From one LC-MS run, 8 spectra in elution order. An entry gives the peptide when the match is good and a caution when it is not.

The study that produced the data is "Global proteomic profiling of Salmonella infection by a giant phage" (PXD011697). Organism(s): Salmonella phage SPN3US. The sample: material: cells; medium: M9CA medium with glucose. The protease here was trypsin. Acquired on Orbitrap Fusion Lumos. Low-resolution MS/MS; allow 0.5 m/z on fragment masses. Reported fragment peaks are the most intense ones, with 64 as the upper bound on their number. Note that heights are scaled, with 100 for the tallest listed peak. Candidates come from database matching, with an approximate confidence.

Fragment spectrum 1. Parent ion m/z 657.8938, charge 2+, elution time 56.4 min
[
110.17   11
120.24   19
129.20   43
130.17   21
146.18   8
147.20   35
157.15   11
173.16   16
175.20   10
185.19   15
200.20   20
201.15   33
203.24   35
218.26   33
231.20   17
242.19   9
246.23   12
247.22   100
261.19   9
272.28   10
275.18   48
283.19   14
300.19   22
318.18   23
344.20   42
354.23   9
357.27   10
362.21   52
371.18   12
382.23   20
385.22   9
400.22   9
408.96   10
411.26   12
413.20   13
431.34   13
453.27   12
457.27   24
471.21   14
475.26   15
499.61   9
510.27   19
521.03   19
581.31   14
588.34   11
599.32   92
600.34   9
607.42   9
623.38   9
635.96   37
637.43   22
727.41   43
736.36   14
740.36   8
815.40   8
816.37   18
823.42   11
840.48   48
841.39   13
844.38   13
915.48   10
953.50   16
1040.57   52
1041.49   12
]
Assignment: [+26.0157]-TFSIIKPNAVAK (favoured)
Peak labels: a2 = 247.22 | y6 = 599.32 | y10 = 1040.57 | b3 = 362.21 | y8 = 840.48 | b2 = 275.18 | y7 = 727.41 | y1-H2O = 129.20 | b3-H2O = 344.20 | y1 = 147.20 | y2-NH3 = 201.15 | y2 = 218.26 | b4-H2O = 457.27 | y3-NH3 or y6++ = 300.19 | y2-H2O = 200.20 | y10++ = 521.03 | y9 = 953.50 | b4 = 475.26 | y8 M+1 = 841.39 | y4-NH3 = 371.18 | y10 M+1 = 1041.49 | b5 = 588.34 | y6 M+1 = 600.34

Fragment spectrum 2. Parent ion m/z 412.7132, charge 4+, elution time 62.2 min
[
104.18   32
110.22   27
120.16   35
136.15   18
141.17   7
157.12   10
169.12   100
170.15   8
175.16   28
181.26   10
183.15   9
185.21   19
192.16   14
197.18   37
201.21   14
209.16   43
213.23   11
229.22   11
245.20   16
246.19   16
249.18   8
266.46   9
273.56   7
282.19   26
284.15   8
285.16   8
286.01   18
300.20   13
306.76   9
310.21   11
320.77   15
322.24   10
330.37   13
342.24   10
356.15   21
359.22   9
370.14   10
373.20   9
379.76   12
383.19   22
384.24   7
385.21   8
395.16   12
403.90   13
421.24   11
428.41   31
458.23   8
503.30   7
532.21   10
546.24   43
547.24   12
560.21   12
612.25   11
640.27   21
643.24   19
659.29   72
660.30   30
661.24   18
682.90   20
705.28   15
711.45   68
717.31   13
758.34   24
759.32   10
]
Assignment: AHFGFTMPVLYHAR at M+1 (secure)
Peak labels: y5 = 659.29 | b2 = 209.16 | y4 = 546.24 | imm F = 120.16 | imm M = 104.18 | y7++ = 428.41 | y5 M+1 = 660.30 | y1 = 175.16 | imm H = 110.22 | y6 = 758.34 | y3 = 383.19 | b3 = 356.15 | b6-H2O = 643.24 | imm Y = 136.15 | y2 = 246.19 | b4-H2O = 395.16 | y4 M+1 = 547.24 | b5 = 560.21 | y6 M+1 = 759.32 | y1-H2O = 157.12 | y4++ = 273.56 | y3 M+1 = 384.24

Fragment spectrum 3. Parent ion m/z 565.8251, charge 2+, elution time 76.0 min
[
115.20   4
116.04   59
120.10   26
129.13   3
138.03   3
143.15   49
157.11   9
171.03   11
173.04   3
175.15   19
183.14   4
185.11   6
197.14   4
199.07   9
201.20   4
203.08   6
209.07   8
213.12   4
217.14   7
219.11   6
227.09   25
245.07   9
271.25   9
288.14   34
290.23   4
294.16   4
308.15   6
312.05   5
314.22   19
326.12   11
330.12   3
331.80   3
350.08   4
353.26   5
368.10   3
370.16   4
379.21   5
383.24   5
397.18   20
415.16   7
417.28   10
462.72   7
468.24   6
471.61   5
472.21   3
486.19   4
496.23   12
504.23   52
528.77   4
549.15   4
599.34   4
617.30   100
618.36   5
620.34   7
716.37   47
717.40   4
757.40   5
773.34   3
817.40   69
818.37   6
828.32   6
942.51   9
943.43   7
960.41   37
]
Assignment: GIE[+14.0157]TVLSELR (probable)
Peak labels: y5 = 617.30 | y7 = 817.40 | y4 = 504.23 | a2 = 143.15 | y6 = 716.37 | y8 = 960.41 | y2 = 288.14 | b4-H2O = 397.18 | y1 = 175.15 | b3 = 314.22 | b5-H2O = 496.23 | b2 = 171.03 | y3 = 417.28 | y8-H2O = 942.51 | y1-H2O = 157.11 | b4 = 415.16 | y7 M+1 = 818.37 | y5 M+1 = 618.36 | y6 M+1 = 717.40

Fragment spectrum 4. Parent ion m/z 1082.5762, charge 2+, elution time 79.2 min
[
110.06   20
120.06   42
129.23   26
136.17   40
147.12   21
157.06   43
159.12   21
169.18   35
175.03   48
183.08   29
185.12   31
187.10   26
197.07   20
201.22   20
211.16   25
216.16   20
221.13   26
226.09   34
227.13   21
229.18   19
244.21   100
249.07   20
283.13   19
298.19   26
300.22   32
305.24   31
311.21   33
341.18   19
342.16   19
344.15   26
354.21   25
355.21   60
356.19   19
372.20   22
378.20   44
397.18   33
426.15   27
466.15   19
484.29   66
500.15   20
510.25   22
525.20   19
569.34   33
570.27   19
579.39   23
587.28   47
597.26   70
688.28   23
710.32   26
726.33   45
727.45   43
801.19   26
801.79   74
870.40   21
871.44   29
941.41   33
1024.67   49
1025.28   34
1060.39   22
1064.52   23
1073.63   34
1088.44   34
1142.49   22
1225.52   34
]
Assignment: SPIGELINN[+0.9840]HFAGLISQQPK (uncertain); SPIGELIN[+0.9840]NHFAGLISQQPK (uncertain)
The fragments leave the site open.
Peak labels for the leading candidate: y2 = 244.21 | b6 = 597.26 | b5 = 484.29 | b4 = 355.21 | y5 = 587.28 | a2 = 157.06 | imm F = 120.06 | precursor-H2O++ = 1073.63 | y11 = 1225.52 | y2-H2O = 226.09 | y10 = 1088.44 | y9 = 941.41 | b2 = 185.12 | b3 = 298.19 | b7 = 710.32 | y3-H2O = 354.21 | b6-H2O = 579.39 | y3 = 372.20 | y1 = 147.12 | y8 = 870.40 | imm H = 110.06 | y4 = 500.15 | b5-H2O = 466.15 | b4 M+1 = 356.19

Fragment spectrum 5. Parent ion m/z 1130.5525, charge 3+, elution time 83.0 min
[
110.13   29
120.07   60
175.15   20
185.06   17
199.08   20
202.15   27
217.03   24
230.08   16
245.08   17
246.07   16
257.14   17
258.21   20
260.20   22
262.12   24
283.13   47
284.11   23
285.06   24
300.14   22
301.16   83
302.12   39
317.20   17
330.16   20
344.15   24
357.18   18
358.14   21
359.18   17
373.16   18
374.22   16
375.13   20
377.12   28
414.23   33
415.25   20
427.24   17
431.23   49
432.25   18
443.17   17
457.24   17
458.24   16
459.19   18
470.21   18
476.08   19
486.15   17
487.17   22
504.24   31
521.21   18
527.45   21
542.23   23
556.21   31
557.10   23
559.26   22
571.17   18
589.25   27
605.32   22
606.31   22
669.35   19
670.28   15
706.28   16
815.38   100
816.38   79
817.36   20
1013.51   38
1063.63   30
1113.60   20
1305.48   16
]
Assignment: FNDSGIVGC[+57.0215]LTVTPYYN[+0.9840]RPTQEGLFQHFK (uncertain); FNDSGIVGC[+57.0215]LTVTPYYNRPTQ[+0.9840]EGLFQHFK (outside chance)
The fragments leave the site open.
Peak labels for the leading candidate: imm F = 120.07 | y3 = 431.23 | y16++ = 1013.51 | y3-NH3 = 414.23 | b5-NH3 = 504.24 | b10 = 1063.63 | imm H = 110.13 | b3 = 377.12 | b2 = 262.12 | y4-NH3 = 542.23 | y4 = 559.26 | y18++ = 1113.60 | y3 M+1 = 432.25 | b5 = 521.21 | b2-NH3 = 245.08 | y5 = 706.28

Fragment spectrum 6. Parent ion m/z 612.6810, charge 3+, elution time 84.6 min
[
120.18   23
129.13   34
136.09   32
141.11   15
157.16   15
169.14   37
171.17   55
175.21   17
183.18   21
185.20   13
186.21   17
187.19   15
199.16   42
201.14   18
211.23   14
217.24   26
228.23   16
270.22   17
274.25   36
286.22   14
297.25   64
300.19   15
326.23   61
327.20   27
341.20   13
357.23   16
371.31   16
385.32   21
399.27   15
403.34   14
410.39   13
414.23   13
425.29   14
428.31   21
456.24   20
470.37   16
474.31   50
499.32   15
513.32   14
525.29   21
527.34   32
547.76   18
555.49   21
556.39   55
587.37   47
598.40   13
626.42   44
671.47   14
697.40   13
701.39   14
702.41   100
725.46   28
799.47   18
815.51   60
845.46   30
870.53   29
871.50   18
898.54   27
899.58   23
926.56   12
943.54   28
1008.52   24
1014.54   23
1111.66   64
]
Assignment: VVADIAGVPAQIN[+0.9840]IAEVR (secure)
Peak labels: y6 = 702.41 | y10 = 1111.66 | y7 = 815.51 | a2 = 171.17 | y10++ = 556.39 | y4 = 474.31 | y5 = 587.37 | b7 = 626.42 | b2 = 199.16 | y2 = 274.25 | y8 = 943.54 | b8 = 725.46 | y9 = 1014.54 | b4 or y3-H2O = 385.32 | b3 = 270.22 | y1 = 175.21 | a4 = 357.23 | a5 = 470.37 | y1-H2O = 157.16 | y3 = 403.34 | a7 = 598.40 | y8-NH3 = 926.56

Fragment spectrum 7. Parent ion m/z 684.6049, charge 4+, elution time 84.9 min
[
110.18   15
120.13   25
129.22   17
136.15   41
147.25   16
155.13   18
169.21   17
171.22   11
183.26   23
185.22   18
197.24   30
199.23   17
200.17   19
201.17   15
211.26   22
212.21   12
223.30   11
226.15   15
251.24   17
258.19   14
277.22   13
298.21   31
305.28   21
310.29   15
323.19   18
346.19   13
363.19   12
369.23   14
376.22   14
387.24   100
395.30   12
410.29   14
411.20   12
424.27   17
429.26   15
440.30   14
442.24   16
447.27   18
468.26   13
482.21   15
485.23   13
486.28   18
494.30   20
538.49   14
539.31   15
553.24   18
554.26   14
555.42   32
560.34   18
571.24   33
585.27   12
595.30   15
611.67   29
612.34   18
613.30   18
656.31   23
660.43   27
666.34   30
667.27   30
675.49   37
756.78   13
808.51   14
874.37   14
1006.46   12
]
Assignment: KHYPSYAFDLPPQALADLM[+15.9949]LATQK at M+1 (secure)
Peak labels: imm Y = 136.15 | b9++ = 555.42 | imm F = 120.13 | y4 = 447.27 | y5 = 560.34 | b7++ = 424.27 | y1 = 147.25 | b3 = 429.26 | imm H = 110.18 | y3 = 376.22 | b14++ = 808.51 | y2-NH3 = 258.19 | y14++ = 756.78 | y9 = 1006.46

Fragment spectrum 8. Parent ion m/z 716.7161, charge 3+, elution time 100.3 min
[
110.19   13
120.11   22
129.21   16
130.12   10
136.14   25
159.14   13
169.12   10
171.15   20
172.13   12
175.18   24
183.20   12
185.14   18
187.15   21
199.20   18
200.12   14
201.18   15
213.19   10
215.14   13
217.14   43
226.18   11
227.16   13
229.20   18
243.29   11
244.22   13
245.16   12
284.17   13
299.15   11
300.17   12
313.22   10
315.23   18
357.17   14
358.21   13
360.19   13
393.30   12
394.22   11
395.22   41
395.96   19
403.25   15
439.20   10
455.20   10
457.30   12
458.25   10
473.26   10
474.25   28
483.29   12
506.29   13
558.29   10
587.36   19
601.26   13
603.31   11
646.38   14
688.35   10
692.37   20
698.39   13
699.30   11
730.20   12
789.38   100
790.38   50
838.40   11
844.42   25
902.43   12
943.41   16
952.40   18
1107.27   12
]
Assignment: VAAQLYWQGEVIPGEIAFR at M+1 (secure)
Peak labels: y7 = 789.38 | y7 M+1 = 790.38 | y7++ = 395.22 | imm Y = 136.14 | y1 = 175.18 | imm F = 120.11 | y6 = 692.37 | b2 = 171.15 | b6 = 646.38 | imm W = 159.14 | y4 = 506.29 | y3 = 393.30 | y8 = 902.43 | b5 = 483.29